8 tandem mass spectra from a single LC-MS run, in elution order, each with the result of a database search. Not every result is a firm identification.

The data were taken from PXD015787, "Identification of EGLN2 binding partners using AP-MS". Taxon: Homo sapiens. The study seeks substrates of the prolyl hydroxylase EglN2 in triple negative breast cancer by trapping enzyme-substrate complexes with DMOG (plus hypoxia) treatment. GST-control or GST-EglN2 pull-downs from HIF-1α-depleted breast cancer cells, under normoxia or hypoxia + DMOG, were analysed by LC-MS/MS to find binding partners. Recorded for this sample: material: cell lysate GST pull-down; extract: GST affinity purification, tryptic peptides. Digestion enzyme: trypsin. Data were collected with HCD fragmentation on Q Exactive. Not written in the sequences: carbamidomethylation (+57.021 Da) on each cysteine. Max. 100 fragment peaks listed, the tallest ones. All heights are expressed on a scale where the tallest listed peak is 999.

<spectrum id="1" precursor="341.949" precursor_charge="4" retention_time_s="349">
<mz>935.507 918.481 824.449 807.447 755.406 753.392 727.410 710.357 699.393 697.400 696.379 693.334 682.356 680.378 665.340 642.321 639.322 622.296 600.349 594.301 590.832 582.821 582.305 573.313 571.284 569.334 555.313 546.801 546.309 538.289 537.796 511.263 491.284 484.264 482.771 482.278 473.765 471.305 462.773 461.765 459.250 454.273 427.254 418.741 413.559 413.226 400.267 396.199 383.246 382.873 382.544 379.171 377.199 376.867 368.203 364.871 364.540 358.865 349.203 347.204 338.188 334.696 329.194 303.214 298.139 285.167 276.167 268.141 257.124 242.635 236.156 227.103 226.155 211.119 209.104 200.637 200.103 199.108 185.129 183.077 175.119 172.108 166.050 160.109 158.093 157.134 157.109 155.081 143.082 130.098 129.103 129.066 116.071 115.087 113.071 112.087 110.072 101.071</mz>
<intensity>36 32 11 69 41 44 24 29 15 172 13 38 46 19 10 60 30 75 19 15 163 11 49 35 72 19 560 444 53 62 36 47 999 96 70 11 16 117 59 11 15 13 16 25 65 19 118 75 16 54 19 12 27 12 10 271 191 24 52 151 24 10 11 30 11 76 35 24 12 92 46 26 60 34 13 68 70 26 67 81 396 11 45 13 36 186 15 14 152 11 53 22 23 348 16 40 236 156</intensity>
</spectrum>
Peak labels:
ion	m/z
imm Q	101.071
imm R-NH3	112.087
internal AA-CO	115.087
internal GA	129.066
internal AA	143.082
y1-H2O+	157.109
a2+	157.134
y1-NH3+	158.093
internal AQ-CO	172.108
y1+	175.119
b2+	185.129
internal PE-CO	199.108
internal AQ	200.103
y3++	200.637
internal PK	226.155
internal PE	227.103
y4++	236.156
internal AQG	257.124
internal GAR	285.167
internal PEA	298.139
y2+	303.214
b7++	334.696
y6++	349.203
y3+	400.267
internal QGAR	413.226
y7-NH3++	418.741
y7++	427.254
y4-NH3+	454.273
y8++	462.773
y4+	471.305
y9-H2O++	482.278
y9-NH3++	482.771
y9++	491.284
y10-H2O++	546.309
y10-NH3++	546.801
y10++	555.313
y11++	590.832
y5+	600.349
y6-NH3+	680.378
y6+	697.400
Proposed sequence: LAAQGARPEAPKR - confident
Chemical formula: C58H101N21O17
Intensity explained: 64%
Protein: Prolyl hydroxylase EGLN2 (EGLN2, Q96KS0)
Taxon: Homo sapiens

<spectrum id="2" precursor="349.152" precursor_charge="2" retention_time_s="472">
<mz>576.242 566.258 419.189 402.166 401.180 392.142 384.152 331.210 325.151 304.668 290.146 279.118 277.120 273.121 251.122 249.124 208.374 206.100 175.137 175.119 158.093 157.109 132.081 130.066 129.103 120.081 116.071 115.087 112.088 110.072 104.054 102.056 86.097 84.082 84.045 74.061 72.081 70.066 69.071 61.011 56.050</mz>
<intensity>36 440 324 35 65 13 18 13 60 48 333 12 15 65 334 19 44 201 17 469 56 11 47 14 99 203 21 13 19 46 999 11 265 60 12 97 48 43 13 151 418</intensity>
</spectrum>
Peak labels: nothing assigned
Proposed sequence: unassigned

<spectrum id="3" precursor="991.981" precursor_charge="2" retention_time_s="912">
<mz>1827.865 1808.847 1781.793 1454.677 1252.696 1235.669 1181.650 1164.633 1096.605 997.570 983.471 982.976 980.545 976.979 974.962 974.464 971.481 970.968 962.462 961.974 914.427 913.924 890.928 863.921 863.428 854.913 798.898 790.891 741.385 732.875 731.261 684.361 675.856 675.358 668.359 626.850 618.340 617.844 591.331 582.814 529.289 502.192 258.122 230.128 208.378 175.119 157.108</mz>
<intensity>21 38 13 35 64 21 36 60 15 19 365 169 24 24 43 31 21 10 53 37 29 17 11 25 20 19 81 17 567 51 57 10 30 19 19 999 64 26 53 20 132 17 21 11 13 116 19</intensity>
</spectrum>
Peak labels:
ion	m/z
y1-H2O+	157.108
y1+	175.119
a2+	230.128
b2+	258.122
b4+	502.192
y4+	529.289
y10-NH3++	582.814
y10++	591.331
y11-H2O++	617.844
y11-NH3++	618.340
y11++	626.850
y5-NH3+	668.359
y12-H2O++	675.358
y12-NH3++	675.856
y12++	684.361
b7+	731.261
y14-NH3++	732.875
y14++	741.385
y15++	798.898
y16-NH3++	854.913
y16++	863.428
y8-NH3+	980.545
prec-H2O++	982.976
prec-NH3++	983.471
y8+	997.570
y10-NH3+	1164.633
y10+	1181.650
y11-NH3+	1235.669
y11+	1252.696
b14+	1454.677
b17+	1808.847
Proposed sequence: WAEDGGDAPSPSKRPWAR - confident
Chemical formula: C87H127N27O27
Intensity explained: 89%
Protein: Prolyl hydroxylase EGLN2 (EGLN2, Q96KS0)
Taxon: Homo sapiens

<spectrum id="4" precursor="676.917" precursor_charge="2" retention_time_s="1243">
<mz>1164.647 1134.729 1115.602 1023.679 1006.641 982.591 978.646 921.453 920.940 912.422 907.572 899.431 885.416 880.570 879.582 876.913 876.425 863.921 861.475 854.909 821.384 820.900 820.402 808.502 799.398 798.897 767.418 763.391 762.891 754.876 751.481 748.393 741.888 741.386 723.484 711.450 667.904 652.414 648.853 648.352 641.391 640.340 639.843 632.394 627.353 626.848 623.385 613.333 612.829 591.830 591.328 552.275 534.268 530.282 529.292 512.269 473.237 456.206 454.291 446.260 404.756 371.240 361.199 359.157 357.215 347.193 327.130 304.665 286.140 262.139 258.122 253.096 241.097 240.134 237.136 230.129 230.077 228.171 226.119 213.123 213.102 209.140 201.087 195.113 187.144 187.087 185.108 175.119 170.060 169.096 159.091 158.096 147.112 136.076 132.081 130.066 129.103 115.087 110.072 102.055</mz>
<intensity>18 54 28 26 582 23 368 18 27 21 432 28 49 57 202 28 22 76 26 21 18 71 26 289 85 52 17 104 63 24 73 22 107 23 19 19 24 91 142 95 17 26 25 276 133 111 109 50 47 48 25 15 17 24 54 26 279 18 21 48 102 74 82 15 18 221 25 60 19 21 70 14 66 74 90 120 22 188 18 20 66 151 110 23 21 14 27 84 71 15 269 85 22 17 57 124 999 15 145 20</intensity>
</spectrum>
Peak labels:
ion	m/z
imm E	102.055
a2+	187.144
y2-H2O+	201.087
y3+	347.193
internal VKE	357.215
b3+	371.240
b8++	404.756
y4+	446.260
b9++	454.291
b12-H2O++	623.385
b12++	632.394
b6+	652.414
prec-H2O++	667.904
a7+	723.484
b7+	751.481
b8+	808.502
a9+	879.582
b9+	907.572
a10+	978.646
y10+	982.591
b10+	1006.641
b11+	1134.729
Proposed sequence: TLRPALVGVVKEA - confident
Chemical formula: C61H109N17O17
Intensity explained: 37%
Protein: GrpE protein homolog 1, mitochondrial (GRPEL1, Q9HAV7)
Taxon: Homo sapiens

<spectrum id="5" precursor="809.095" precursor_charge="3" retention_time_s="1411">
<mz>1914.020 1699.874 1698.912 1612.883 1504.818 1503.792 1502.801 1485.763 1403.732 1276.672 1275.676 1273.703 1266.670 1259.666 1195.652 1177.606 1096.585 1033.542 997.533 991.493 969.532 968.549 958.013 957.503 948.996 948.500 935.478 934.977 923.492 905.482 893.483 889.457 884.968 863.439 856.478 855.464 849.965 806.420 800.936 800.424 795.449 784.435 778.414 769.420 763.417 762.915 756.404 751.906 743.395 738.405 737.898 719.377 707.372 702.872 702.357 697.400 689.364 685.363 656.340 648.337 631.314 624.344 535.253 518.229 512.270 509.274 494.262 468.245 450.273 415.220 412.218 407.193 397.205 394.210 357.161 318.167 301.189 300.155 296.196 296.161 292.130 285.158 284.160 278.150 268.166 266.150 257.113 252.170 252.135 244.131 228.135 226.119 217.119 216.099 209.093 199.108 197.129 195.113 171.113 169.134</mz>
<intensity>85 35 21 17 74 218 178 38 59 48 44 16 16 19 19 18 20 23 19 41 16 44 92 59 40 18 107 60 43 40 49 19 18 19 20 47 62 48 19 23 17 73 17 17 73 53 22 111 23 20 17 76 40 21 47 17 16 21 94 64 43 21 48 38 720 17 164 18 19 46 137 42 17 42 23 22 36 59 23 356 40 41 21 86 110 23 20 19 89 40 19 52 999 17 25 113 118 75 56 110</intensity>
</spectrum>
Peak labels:
ion	m/z
internal VP-CO	169.134
internal PP	195.113
internal VP	197.129
y2-H2O+	199.108
internal SQ	216.099
y2+	217.119
b2-H2O+	226.119
internal VQ	228.135
b2+	244.131
internal PVS-H2O	266.150
internal PPT-H2O	278.150
internal PVS	284.160
internal GVQ	285.158
internal YQ	292.130
internal PPT	296.161
internal VPV	296.196
y3-H2O+	300.155
y3+	318.167
y4-H2O+	397.205
b3+	407.193
internal PVSQ	412.218
y4+	415.220
y5-H2O+	494.262
internal PVSQP	509.274
y5+	512.270
b4-NH3+	518.229
b4+	535.253
b5-NH3+	631.314
b5+	648.337
b13++	702.357
b6+	719.377
b14-NH3++	743.395
b14++	751.906
a7+	778.414
b15++	800.424
b7+	806.420
b16++	849.965
b8+	863.439
b17-NH3++	884.968
b17++	893.483
y9-H2O+	905.482
y9+	923.492
b18-H2O++	948.500
b18-NH3++	948.996
b18++	957.503
b18++ iso1	958.013
b9+	991.493
b19-NH3++	997.533
b21-NH3++	1096.585
b12+	1275.676
b12+ iso1	1276.672
b13+	1403.732
b14-NH3+	1485.763
b14+	1502.801
b14+ iso1	1503.792
b16+	1698.912
b18+	1914.020
Proposed sequence: DKYQLASGQKGVQVPVSQPPTPT - confident
Chemical formula: C107H173N29O35
Intensity explained: 77%
Protein: Prolyl hydroxylase EGLN2 (EGLN2, Q96KS0)
Taxon: Homo sapiens

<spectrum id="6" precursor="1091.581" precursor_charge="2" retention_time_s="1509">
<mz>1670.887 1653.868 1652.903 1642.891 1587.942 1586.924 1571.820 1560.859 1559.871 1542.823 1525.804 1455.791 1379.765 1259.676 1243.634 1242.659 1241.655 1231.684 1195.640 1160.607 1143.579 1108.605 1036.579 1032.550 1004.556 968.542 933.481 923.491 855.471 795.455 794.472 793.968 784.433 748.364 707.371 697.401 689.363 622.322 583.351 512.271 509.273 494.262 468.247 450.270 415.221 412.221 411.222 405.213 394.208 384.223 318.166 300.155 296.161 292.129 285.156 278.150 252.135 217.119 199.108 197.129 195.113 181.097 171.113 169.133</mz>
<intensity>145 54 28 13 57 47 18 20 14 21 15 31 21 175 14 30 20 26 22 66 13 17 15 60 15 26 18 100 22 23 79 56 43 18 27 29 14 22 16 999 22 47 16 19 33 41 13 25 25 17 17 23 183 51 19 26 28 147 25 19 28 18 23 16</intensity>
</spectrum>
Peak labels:
ion	m/z
internal VP-CO	169.133
internal PP	195.113
internal VP	197.129
y2-H2O+	199.108
y2+	217.119
internal PPT-H2O	278.150
internal GVQ	285.156
b2+	292.129
internal PPT	296.161
y3-H2O+	300.155
y3+	318.166
internal GVQV	384.223
b3+	405.213
internal PVSQ	412.221
y4+	415.221
y5-H2O+	494.262
internal PVSQP	509.273
y5+	512.271
y6-H2O+	622.322
b7+	748.364
y9+	923.491
b9+	933.481
a10+	1004.556
b10+	1032.550
b11-NH3+	1143.579
b11+	1160.607
a12+	1231.684
b12-H2O+	1241.655
b12-NH3+	1242.659
b12+	1259.676
b14+	1455.791
b15-NH3+	1525.804
b15+	1542.823
a16+	1642.891
b16-NH3+	1653.868
b16+	1670.887
Proposed sequence: YQLASGQKGVQVPVSQPPTPT - confident
Chemical formula: C97H156N26O31
Intensity explained: 77%
Protein: Prolyl hydroxylase EGLN2 (EGLN2, Q96KS0)
Taxon: Homo sapiens

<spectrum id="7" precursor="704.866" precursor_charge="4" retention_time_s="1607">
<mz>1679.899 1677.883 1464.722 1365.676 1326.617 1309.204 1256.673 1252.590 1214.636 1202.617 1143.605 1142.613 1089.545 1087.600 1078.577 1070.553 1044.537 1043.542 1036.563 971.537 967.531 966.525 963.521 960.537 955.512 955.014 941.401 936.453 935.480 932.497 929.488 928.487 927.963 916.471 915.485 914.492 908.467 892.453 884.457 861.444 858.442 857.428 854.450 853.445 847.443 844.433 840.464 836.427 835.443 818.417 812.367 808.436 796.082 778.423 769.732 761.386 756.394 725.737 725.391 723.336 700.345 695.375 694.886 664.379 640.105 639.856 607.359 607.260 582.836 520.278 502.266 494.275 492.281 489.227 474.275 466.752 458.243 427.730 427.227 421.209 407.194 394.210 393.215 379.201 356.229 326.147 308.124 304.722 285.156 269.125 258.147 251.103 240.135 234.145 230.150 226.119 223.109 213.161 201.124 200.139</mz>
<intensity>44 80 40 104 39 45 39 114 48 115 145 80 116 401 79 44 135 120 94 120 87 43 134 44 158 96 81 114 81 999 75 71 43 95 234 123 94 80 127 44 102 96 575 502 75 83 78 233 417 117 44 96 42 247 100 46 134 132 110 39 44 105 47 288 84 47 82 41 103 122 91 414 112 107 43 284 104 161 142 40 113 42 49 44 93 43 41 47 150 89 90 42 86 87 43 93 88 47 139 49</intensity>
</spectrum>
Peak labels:
ion	m/z
a3+	230.150
b3-H2O+	240.135
b3+	258.147
internal PGN	269.125
internal ING	285.156
internal GSY	308.124
internal PGNG	326.147
a4+	393.215
internal GSYV	407.194
b4+	421.209
y9-NH3++	458.243
y9++	466.752
a5+	492.281
y4+	494.275
b5-H2O+	502.266
b5+	520.278
y5+	607.359
y6+	664.379
y7-NH3+	761.386
y7+	778.423
y8-NH3+	818.417
y8+	835.443
b16++	861.444
y9+	932.497
b9+	960.537
y12+	1326.617
Proposed sequence: LGSYVINGRTKAMVACYPGNGLGYVR - probable
Chemical formula: C124H198N36O35S2
Intensity explained: 35%
Protein: Prolyl hydroxylase EGLN2 (EGLN2, Q96KS0)
Taxon: Homo sapiens

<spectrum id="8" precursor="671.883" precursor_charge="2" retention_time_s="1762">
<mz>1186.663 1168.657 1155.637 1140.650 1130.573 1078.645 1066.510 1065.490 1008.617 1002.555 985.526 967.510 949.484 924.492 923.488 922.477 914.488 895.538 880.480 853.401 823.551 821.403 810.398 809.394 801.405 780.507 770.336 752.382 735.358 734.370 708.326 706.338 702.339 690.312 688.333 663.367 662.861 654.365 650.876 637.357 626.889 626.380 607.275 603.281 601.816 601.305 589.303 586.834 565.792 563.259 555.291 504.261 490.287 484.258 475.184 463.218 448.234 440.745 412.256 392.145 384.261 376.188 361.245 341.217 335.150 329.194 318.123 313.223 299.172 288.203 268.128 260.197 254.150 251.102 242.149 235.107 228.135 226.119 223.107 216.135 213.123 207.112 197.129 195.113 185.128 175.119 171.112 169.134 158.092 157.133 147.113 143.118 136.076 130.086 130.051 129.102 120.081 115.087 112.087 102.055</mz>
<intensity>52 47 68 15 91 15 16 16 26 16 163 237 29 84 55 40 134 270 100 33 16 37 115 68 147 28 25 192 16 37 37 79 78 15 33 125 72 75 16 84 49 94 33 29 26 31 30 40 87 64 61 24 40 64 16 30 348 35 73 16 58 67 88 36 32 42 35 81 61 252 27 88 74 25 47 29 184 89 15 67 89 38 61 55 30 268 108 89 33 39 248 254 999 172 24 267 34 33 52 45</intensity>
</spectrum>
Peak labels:
ion	m/z
imm R-NH3	112.087
a2+	143.118
y1-NH3+	158.092
b2+	171.112
y1+	175.119
b3+	228.135
internal GLA	242.149
a4+	313.223
y2-NH3+	318.123
y2+	335.150
b4+	341.217
a5+	384.261
b5+	412.256
y3+	448.234
y4+	563.259
y10++	586.834
prec-NH3++	663.367
y5-NH3+	702.339
b8+	780.507
y6-NH3+	801.405
b9+	895.538
y7-NH3+	914.488
y8-NH3+	985.526
y8+	1002.555
b10+	1008.617
a11+	1140.650
y10-NH3+	1155.637
b11+	1168.657
Proposed sequence: GIGLAIVRDLCR - confident
Chemical formula: C57H103N19O16S
Intensity explained: 34%
Protein: Carbonyl reductase [NADPH] 1 (CBR1, P16152)
Taxon: Homo sapiens